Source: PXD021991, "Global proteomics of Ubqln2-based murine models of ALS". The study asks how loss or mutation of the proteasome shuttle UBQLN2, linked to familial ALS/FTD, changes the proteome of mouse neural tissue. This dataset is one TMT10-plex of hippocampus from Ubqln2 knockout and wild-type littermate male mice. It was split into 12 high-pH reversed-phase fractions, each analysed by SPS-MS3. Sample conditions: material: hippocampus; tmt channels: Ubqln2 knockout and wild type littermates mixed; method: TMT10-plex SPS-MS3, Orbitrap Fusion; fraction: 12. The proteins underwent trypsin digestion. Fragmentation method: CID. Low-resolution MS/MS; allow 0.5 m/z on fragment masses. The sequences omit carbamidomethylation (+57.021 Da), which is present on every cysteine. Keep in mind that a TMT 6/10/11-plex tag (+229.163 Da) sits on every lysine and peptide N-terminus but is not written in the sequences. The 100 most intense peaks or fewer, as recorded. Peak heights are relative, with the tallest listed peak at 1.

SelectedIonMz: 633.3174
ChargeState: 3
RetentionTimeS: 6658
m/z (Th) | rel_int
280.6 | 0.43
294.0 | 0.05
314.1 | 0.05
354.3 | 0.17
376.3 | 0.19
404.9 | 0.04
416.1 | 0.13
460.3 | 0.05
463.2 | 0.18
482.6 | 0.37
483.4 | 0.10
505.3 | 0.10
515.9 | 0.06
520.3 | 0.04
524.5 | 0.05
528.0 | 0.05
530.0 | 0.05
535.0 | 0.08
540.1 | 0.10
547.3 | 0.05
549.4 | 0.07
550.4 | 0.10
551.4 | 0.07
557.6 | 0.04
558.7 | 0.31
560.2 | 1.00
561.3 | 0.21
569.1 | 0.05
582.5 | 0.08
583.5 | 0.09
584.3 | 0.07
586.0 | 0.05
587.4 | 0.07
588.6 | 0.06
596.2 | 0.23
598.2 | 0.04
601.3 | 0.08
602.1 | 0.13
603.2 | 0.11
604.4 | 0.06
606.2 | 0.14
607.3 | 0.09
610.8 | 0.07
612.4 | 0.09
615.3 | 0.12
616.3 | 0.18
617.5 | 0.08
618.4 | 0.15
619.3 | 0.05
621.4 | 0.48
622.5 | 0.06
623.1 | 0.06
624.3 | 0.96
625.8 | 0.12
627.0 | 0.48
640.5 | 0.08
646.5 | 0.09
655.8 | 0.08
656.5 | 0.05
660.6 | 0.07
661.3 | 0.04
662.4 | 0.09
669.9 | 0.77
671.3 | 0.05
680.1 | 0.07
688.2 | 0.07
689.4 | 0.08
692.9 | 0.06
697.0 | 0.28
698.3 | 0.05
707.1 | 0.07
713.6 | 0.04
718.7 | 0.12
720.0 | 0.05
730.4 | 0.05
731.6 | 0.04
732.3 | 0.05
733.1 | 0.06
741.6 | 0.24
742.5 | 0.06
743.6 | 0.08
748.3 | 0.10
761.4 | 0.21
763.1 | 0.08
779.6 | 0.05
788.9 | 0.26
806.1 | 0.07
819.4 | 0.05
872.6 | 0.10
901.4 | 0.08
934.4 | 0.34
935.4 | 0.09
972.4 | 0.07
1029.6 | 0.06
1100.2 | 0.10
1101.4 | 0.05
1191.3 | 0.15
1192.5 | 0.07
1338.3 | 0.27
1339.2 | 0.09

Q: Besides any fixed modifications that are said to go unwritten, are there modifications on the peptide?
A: No modifications to list.

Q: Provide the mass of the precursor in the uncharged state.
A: 1896.930 Da, found by subtracting 1.00728 from the m/z and multiplying the difference by 3.

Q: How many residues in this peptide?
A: 12 residues in total.

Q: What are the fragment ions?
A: 376.3: y1, 463.2: y2, 560.2: y3, 280.6: y3++, 354.3: y4++, 482.6: y6++, 540.1: y7++, 646.5: y9++, 460.3: b2, 819.4: b5, 934.4: b6, 1191.3: b8, 596.2: b8++, 1338.3: b9, 669.9: b9++, 718.7: b10++, 689.4: y4-H2O, 561.3: y3 13C, 935.4: b6 13C, 1192.5: b8 13C, 1339.2: b9 13C

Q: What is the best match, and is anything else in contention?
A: ETFPDDPCFPSK - secure

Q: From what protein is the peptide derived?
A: Structural maintenance of chromosomes flexible hinge domain-containing protein 1 (Smchd1, Q6P5D8, Mus musculus), residues 437 to 448.